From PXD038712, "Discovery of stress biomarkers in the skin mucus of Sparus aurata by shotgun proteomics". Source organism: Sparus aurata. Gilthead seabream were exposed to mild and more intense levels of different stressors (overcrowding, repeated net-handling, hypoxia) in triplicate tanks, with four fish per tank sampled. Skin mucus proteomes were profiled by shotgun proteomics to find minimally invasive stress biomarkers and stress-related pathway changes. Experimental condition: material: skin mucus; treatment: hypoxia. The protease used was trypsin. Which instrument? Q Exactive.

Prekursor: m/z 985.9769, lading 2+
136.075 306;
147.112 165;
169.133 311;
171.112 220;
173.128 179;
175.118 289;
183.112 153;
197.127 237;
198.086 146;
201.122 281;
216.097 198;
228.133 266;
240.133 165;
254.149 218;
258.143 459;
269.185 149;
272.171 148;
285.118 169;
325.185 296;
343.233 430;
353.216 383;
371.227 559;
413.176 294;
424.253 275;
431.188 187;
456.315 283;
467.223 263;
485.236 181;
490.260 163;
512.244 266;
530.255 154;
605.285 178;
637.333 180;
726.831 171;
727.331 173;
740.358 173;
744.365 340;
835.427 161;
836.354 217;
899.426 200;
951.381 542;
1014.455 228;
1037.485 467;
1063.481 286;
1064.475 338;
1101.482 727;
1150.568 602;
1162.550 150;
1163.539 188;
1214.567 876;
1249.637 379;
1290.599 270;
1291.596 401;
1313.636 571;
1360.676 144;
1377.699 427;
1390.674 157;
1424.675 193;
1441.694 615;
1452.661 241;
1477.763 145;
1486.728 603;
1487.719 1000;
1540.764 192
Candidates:
- AGSNTVQVISDFDM[Oxidation]TLTR: confident
Molecular formula: C82H135N23O31S
Calculated mass: 1969.9415 Da
Mass error: -1.1 ppm
Explained intensity: 39%
Backbone bonds with an ion: 10 of 17
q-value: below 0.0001
Protein's organism: Sparus aurata
Measured neutral mass: 1969.939 Da
Peak labels: {"1214.567": "y10", "1101.482": "y9", "1441.694": "y12", "1150.568": "y10-CH4SO", "1313.636": "y11", "1037.485": "y9-CH4SO", "1377.699": "y12-CH4SO", "1249.637": "y11-CH4SO", "413.176": "b5-H2O", "175.118": "y1", "512.244": "b6-H2O", "1014.455": "y8", "899.426": "y7", "216.097": "b3", "1424.675": "y12-NH3", "1540.764": "y13", "431.188": "b5", "637.333": "y5", "740.358": "b8-NH3", "835.427": "y7-CH4SO", "530.255": "b6", "198.086": "b3-H2O"}